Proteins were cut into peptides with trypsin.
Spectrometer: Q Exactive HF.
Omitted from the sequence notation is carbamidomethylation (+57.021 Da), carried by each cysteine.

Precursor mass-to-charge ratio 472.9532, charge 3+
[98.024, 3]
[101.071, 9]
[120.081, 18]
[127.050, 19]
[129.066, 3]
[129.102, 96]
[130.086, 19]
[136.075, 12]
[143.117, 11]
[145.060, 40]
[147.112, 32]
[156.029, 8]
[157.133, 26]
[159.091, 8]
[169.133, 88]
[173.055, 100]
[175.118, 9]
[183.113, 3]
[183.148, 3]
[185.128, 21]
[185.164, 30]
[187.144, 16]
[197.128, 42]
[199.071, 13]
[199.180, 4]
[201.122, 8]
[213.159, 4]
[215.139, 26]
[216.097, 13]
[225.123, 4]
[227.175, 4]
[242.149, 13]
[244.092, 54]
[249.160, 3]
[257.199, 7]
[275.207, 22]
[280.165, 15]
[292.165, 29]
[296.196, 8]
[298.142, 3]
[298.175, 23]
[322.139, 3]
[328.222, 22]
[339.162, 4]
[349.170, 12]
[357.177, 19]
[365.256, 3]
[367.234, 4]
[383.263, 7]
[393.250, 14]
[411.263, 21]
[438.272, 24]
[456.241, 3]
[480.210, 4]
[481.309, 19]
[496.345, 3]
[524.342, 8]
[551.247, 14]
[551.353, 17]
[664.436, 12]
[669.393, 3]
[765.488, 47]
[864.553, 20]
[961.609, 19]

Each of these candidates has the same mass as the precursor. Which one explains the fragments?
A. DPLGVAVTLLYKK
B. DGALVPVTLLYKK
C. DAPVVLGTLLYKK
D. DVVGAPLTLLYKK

The answer is DGALVPVTLLYKK, option B.

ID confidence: very high
Peak labels: int(GA-CO) = 101.071, int(GA) = 129.066, y1-H2O = 129.102, y1-NH3 = 130.086, immonium Y = 136.075, a2 = 145.060, y1 = 147.112, int(AL-CO) = 157.133, int(VP-CO) = 169.133, b2 = 173.055, int(VT-H2O) = 183.113, int(AL) = 185.128, int(LV-CO) = 185.164, int(TL-CO) = 187.144, int(VP) = 197.128, int(LL-CO) = 199.180, int(VT) = 201.122, int(LV) = 213.159, int(TL) = 215.139, a3 = 216.097, int(LL) = 227.175, int(GAL) = 242.149, b3 = 244.092, y2-H2O = 257.199, y2 = 275.207, int(PVT-H2O) = 280.165, int(YK) = 292.165, int(VPV) = 296.196, int(PVT) = 298.175, int(TLL) = 328.222, b4-H2O = 339.162, b4 = 357.177, int(PVTL) = 411.263, y3 = 438.272, b5 = 456.241, y8^2 = 481.309, int(PVTLL) = 524.342, y4 = 551.353, y5 = 664.436, y6 = 765.488, y7 = 864.553, y8 = 961.609